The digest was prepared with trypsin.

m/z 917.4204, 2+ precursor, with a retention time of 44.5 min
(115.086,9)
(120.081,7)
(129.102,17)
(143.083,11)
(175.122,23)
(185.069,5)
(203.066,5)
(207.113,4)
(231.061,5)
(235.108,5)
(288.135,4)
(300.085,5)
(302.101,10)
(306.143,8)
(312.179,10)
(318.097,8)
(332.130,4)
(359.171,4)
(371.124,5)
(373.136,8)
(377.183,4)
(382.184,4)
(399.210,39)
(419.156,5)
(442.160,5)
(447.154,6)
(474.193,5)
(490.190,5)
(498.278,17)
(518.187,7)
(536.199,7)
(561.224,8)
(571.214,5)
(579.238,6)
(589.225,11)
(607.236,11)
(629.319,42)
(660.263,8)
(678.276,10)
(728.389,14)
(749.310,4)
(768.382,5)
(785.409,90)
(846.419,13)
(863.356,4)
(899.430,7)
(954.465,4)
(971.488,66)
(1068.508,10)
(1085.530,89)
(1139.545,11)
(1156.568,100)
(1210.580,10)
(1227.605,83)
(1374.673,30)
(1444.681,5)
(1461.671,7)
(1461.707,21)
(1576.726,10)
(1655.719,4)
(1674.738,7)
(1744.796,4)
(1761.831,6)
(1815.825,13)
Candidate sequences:
#1 AAN[+0.9840]DSFAANWGVMVSHR, strong
Monoisotopic mass: 1832.8264 Da | Precursor mass error: -0.1 ppm | Precursor neutral mass: 1832.826 Da
Peak labels: {"175.122": "y1", "312.179": "y2", "399.210": "y3", "498.278": "y4", "629.319": "y5", "728.389": "y6", "785.409": "y7", "971.488": "y8", "1085.530": "y9", "1156.568": "y10", "1227.605": "y11", "1374.673": "y12", "1461.707": "y13", "1576.726": "y14", "143.083": "b2", "373.136": "b4", "607.236": "b6", "678.276": "b7", "749.310": "b8", "863.356": "b9", "382.184": "y3-NH3", "768.382": "y7-NH3", "954.465": "y8-NH3", "1068.508": "y9-NH3", "1139.545": "y10-NH3", "1210.580": "y11-NH3", "1444.681": "y13-NH3", "1674.738": "y15-NH3", "1744.796": "y16-H2O", "442.160": "b5-H2O", "589.225": "b6-H2O", "660.263": "b7-H2O", "115.086": "a2", "579.238": "a6", "203.066": "internal DS", "207.113": "internal SF-CO", "231.061": "internal N[+0.9840]D", "235.108": "internal SF", "288.135": "internal SFA-H2O", "302.101": "internal AN[+0.9840]D", "306.143": "internal SFA", "377.183": "internal SFAA", "120.081": "imm(F)"}